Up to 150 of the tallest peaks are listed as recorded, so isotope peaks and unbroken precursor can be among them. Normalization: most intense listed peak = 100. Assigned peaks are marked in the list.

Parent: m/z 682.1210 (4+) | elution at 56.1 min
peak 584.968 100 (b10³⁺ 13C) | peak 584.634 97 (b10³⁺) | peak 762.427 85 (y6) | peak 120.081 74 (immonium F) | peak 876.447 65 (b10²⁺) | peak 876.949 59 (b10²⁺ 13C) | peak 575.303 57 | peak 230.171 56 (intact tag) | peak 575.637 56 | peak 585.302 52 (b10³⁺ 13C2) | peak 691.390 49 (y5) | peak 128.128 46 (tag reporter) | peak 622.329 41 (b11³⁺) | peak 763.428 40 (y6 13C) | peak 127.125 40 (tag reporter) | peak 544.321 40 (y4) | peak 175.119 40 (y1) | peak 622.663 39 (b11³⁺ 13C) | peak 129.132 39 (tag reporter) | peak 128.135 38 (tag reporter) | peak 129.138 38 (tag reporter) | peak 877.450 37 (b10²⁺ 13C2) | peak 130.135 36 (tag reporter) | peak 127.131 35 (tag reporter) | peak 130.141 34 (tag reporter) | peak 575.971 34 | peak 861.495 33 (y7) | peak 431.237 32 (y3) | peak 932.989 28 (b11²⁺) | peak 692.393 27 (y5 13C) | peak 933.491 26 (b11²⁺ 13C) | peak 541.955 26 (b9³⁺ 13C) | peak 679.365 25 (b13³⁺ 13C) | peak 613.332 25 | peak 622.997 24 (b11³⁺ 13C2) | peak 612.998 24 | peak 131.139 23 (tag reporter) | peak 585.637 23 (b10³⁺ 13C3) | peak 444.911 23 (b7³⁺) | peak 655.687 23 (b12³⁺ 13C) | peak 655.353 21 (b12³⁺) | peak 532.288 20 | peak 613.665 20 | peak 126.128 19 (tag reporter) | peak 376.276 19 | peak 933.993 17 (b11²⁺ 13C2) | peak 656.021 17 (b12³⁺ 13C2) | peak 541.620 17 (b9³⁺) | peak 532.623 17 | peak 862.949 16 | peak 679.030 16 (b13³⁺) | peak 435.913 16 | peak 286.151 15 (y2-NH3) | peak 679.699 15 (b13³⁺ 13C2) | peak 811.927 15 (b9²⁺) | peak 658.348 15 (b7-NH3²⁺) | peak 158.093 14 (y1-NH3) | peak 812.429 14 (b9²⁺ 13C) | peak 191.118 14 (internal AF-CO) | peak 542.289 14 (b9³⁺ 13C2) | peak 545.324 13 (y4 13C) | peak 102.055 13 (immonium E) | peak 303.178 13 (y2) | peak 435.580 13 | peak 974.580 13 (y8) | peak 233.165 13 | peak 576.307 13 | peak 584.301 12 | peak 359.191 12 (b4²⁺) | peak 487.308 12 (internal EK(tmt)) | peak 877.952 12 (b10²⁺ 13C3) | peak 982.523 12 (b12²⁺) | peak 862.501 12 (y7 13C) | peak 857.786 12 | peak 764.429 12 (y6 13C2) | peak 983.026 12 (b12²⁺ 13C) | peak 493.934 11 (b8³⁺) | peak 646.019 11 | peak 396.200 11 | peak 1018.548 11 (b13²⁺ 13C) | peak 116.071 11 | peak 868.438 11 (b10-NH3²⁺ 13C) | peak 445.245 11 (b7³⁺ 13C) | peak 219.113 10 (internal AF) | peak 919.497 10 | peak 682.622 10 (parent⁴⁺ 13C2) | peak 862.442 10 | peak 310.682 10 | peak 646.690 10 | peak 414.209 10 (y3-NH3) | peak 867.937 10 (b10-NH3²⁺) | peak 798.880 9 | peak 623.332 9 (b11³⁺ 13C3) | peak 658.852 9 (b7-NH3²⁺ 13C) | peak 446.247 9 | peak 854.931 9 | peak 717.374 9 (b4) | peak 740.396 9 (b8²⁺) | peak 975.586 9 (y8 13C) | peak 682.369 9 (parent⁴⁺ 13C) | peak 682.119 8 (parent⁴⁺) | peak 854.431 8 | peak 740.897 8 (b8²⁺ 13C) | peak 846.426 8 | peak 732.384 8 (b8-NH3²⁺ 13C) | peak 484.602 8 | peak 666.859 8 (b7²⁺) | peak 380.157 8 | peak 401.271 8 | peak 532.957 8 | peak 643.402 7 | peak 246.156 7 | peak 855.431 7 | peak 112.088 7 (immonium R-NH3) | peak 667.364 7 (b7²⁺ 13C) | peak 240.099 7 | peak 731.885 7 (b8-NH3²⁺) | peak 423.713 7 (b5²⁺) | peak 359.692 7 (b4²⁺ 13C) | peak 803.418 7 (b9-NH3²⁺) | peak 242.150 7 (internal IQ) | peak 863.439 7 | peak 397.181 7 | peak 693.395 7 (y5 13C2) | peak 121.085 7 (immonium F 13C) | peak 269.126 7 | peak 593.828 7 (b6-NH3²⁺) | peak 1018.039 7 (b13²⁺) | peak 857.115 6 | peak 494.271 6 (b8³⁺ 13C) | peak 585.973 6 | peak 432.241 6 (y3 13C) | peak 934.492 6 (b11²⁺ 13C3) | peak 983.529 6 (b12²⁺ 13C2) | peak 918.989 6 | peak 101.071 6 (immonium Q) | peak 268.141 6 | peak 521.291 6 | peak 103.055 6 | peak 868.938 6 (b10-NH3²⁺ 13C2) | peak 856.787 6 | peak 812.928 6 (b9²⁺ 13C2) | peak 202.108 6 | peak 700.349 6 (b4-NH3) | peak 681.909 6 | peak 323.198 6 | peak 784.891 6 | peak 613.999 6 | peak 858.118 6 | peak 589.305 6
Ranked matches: {"(tmt)-SERDEK(tmt)EFE(me)ELVAFIQQR": "very likely, 85%"}
Molecular formula: C115[13C]8H195N29[15N]2O38 | Monoisotopic mass: 2724.4488 Da | Precursor error: +2.2 ppm | Share of listed intensity explained: 77% | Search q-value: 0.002 | Protein's organism: Mus musculus | Neutral mass: 2724.455 Da | Residues whose order the peaks leave open: S1-D4, K6-E7

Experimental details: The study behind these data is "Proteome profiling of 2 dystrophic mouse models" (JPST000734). The sample was obtained from Mus musculus. For digestion, trypsin was used. The instrument in this experiment was Q Exactive; ions were fragmented by HCD.